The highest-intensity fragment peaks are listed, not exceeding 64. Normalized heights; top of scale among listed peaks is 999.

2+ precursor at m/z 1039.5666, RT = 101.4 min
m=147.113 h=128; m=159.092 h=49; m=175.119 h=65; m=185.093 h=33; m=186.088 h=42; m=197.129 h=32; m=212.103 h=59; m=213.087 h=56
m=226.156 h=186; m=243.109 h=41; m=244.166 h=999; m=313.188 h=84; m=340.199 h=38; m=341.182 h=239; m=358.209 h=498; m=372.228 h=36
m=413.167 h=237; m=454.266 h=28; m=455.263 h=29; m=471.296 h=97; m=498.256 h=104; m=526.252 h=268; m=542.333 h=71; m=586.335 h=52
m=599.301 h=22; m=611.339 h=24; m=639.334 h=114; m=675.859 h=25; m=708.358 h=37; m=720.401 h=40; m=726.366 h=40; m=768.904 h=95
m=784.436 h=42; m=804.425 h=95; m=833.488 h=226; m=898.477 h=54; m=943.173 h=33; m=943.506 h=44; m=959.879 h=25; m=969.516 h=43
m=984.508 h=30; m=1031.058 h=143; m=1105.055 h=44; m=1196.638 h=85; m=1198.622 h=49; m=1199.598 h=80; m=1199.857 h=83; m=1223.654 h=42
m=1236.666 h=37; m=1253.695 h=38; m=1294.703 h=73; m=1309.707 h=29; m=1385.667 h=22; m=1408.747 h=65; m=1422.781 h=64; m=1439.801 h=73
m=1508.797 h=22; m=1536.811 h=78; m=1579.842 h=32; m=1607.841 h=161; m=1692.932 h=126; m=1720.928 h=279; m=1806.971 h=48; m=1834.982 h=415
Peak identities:
  147.11 y1 +K
  244.17 y2 +P
  358.21 y3 +N
  471.30 y4 +I
  542.33 y5 +A
  784.44 y7 +NQ
  984.51 y9 +EA
  1253.70 y11 +LR
  1439.80 y13 +SV
  720.40 y13(2+)
  833.49 y15(2+) +LI
  413.17 b4
  526.25 b5 +L
  639.33 b6 +I
  726.37 b7 +S
  1223.65 b11
  1294.70 b12 +A
  1408.75 b13 +N
  1536.81 b14 +Q
  768.90 b14(2+)
  1607.84 b15 +A
  804.43 b15(2+)
  1720.93 b16 +I
  1834.98 b17 +N
  226.16 y2-H2O
  340.20 y3-H2O
  341.18 y3-NH3
  454.27 y4-NH3
  1236.67 y11-NH3
  1422.78 y13-NH3
  708.36 b7-H2O
  498.26 a5
  611.34 a6
  1579.84 a15
  1692.93 a16
  1806.97 a17
  1031.06 precursor-NH3(2+)
  186.09 AN internal
  212.10 NP internal
  243.11 NQ internal
  313.19 QAI internal
Proposed peptide: [Gln->pyro-Glu]-QVSDLISVLREANQAINPK - very strong
Modifications: cyclisation to pyroglutamate on the N-terminus | Molecular formula: C90H152N26O30 | Bond coverage: 14 of 18 | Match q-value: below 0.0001 | Order not fixed by the main ion series: Q1-D4, L9-R10

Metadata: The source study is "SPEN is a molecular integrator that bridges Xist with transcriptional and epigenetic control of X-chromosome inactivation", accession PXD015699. The sample material stems from Mus musculus. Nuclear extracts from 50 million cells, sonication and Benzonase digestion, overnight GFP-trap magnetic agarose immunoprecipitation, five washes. Recorded for this sample: material: nuclear extract; extract: GFP-trap immunoprecipitate. Proteolytic enzyme: trypsin. Mass spectrometer Q Exactive HF-X, fragmentation HCD.